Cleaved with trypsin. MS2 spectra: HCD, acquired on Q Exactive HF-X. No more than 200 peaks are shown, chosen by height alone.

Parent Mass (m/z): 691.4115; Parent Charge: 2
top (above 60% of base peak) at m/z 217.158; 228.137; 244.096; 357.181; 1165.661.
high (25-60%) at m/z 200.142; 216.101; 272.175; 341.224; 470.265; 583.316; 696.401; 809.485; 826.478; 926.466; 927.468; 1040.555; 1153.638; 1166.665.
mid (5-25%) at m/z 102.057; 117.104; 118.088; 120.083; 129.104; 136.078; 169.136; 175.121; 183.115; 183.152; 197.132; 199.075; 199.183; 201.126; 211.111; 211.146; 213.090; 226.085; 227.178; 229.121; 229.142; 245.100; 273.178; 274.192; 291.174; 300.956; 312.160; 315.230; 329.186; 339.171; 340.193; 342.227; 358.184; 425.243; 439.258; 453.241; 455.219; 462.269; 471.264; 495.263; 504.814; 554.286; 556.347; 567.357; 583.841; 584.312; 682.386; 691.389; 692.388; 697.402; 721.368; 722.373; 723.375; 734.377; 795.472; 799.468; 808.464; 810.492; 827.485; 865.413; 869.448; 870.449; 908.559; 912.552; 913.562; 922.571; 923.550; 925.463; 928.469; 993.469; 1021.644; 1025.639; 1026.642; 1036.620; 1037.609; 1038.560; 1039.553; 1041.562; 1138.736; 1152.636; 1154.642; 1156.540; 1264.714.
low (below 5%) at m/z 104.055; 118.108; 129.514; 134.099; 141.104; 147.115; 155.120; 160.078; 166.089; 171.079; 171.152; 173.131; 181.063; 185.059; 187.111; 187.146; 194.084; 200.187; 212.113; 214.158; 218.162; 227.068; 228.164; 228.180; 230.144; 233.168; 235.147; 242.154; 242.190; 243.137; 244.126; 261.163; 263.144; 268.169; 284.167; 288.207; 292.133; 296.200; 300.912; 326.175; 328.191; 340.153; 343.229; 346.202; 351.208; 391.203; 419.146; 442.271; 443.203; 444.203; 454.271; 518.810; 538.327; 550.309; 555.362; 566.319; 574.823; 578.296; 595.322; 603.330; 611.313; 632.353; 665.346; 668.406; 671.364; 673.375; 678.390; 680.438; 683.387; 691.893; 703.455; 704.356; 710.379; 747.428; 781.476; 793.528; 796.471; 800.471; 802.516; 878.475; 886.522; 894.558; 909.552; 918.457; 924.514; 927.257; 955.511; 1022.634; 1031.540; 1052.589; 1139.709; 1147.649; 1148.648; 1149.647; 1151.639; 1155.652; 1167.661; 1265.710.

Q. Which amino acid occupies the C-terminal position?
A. Valine (V)

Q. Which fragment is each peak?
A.
357.181,b3
244.096,b2
217.158,y2
1165.661,b10
470.265,b4
216.101,a2
826.478,b7
1166.665,b10 isotope
118.088,y1
912.552,y8
102.057,imm E
226.085,b2-H2O
455.219,int(DPLE)
1036.620,b9
1025.639,y9
799.468,y7
340.193,int(PLE)
556.347,y5
358.184,b3 isotope
329.186,a3
504.814,y9-NH3(2+)
1138.736,y10
439.258,int(PLEV)
462.269,b8(2+)
827.485,b7 isotope
913.562,y8 isotope
453.241,b4-NH3
471.264,b4 isotope
1026.642,y9 isotope
245.100,b2 isotope
339.171,b3-H2O
808.464,b7-H2O
218.162,y2 isotope
1148.648,b10-NH3
326.175,int(DPL)
340.153,b3-NH3
800.471,y7 isotope
538.327,y5-H2O
454.271,int(LKDP)
328.191,y3-H2O
518.810,b9(2+)
671.364,y6
566.319,b5-NH3
574.823,b10-NH3(2+)
1147.649,b10-H2O
227.068,b2-NH3
346.202,y3
1167.661,b10 2nd isotope
442.271,a4
1149.647,b10-NH3 isotope

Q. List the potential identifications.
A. NELLLKDPLEVV (confidence 99%)
Looks chimeric with: VQLIGFGNFEVR (2+, m/z 689.89): y1 175.121, b2 228.137, y2 274.192, b3 341.224, y4 550.309, y6 721.368, y8 925.463, y10 1151.639